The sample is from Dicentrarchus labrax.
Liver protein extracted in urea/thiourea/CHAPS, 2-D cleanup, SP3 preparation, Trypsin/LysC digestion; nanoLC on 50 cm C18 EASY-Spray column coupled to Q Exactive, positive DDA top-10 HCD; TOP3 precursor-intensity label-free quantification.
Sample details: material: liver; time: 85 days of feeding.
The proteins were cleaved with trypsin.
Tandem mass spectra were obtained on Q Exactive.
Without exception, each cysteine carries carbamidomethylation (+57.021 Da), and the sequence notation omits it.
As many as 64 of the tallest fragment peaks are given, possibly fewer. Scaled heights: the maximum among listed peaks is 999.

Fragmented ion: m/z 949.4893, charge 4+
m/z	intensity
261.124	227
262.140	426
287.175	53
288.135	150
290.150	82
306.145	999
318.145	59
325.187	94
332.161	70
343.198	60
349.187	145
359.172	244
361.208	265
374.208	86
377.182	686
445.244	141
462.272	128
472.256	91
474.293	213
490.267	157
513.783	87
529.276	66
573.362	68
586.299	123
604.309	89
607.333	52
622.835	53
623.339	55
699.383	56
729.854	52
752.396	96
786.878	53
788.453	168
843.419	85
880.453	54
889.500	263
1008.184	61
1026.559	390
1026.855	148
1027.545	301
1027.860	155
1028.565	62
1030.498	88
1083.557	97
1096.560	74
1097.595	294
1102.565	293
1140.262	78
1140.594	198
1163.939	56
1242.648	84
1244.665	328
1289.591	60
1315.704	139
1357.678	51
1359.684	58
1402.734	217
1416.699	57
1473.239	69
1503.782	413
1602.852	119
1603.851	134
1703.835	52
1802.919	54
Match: SAFALGGLGSGFANNREELTSLVTSAFAHTSQVLVDK (confidence 99%)
Error: +0.2 ppm | Matched intensity: 77% | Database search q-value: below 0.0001 | From protein: Multifunctional protein CAD (cad, A0A8C4HKD8) | Position in protein: 563-599 | Residues whose order the peaks leave open: S1-F3, G9-L22, S31-Q32, D36-K37
Fragment assignments:
261.124	227	none
262.140	426	y2
287.175	53	none
288.135	150	b3-H2O
290.150	82	int AFA
306.145	999	b3
318.145	59	none
325.187	94	none
332.161	70	none
343.198	60	y3-H2O
349.187	145	a4
359.172	244	b4-H2O
361.208	265	y3
374.208	86	none
377.182	686	b4
445.244	141	none
462.272	128	a5
472.256	91	b5-H2O
474.293	213	y4
490.267	157	b5
513.783	87	y9^2
529.276	66	b6-H2O
573.362	68	y5
586.299	123	b7-H2O
604.309	89	b7
607.333	52	none
622.835	53	y11^2
623.339	55	y11^2 iso1
699.383	56	b8-H2O
729.854	52	none
752.396	96	y14^2
786.878	53	none
788.453	168	y7
843.419	85	none
880.453	54	none
889.500	263	y8
1008.184	61	none
1026.559	390	y9
1026.855	148	y29^3
1027.545	301	none
1027.860	155	none
1028.565	62	none
1030.498	88	none
1083.557	97	y31^3
1096.560	74	none
1097.595	294	y10
1102.565	293	y32^3
1140.262	78	y33^3
1140.594	198	y33^3 iso1
1163.939	56	y34^3
1242.648	84	none
1244.665	328	y11
1289.591	60	none
1315.704	139	y12
1357.678	51	none
1359.684	58	none
1402.734	217	y13
1416.699	57	none
1473.239	69	none
1503.782	413	y14
1602.852	119	y15
1603.851	134	y15 iso1
1703.835	52	none
1802.919	54	none